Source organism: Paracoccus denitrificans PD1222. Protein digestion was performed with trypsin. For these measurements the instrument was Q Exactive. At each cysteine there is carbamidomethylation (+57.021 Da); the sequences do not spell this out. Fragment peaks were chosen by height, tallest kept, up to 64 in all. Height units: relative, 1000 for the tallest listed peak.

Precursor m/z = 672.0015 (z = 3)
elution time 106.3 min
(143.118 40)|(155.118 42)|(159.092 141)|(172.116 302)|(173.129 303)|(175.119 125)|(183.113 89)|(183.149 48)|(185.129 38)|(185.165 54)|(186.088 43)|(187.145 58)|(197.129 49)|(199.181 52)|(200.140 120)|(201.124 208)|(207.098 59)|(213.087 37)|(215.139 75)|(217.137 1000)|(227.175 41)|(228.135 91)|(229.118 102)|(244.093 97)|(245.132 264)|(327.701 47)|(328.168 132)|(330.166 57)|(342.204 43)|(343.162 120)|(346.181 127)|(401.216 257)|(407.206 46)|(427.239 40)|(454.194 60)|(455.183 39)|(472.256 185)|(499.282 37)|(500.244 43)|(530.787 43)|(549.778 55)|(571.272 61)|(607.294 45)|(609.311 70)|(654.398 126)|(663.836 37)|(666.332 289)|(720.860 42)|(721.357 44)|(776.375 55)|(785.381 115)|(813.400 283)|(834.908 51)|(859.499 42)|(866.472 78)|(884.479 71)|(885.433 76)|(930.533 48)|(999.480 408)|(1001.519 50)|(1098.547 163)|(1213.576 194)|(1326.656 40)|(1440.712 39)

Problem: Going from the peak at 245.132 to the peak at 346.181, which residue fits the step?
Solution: Delta = 101.049; match: threonine (T) (residue mass 101.048).

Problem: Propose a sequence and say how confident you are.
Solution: MLTVENLDVWFGHAPER
Conf.: 99%

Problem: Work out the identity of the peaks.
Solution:
159.092: Imm-W
173.129: int TV-28
175.119: y1
183.113: int TV-18
187.145: int LT-28
197.129: int LT-18
200.140: int NL-28
201.124: int TV
215.139: int LT
217.137: a2
228.135: int NL
229.118: int VE
244.093: int EN
245.132: b2
328.168: b3-18
330.166: int TVE
343.162: int VEN
346.181: b3
401.216: y3
407.206: y7(2+)
427.239: b4-18
472.256: y4
500.244: y8(2+)
549.778: y9(2+)
607.294: y10(2+)
609.311: y5
663.836: y11(2+)
666.332: y6
720.860: y12(2+)
721.357: y12(2+) iso1
776.375: y13-18(2+)
785.381: y13(2+)
813.400: y7
834.908: y14(2+)
885.433: y15(2+)
999.480: y8
1098.547: y9
1213.576: y10
1326.656: y11
1440.712: y12

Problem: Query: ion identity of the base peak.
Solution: At m/z 217.137: a2, corresponding to the first 2 residues (ML), charge 1+, minus CO.

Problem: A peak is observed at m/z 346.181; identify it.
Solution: The annotation at m/z 346.181 is b3, which stands for the first 3 residues (MLT), charge 1+.

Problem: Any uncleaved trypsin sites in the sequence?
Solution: No site was missed.